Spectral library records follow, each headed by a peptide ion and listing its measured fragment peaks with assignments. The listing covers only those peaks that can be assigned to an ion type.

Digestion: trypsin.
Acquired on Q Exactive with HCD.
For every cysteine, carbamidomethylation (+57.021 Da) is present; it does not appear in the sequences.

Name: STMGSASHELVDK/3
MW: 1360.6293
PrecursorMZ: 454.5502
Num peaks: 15
129.102 999 y1-H2O
130.087 438 y1-NH3
147.113 468 y1
161.092 439 a2
171.076 111 b2-H2O
189.087 259 b2
244.130 116 y2-H2O
262.140 393 y2
361.209 100 y3
474.293 139 y4
521.763 160 y10^2
603.336 139 y5
740.392 113 y6
827.427 137 y7
1042.520 140 y10
How sure: 99%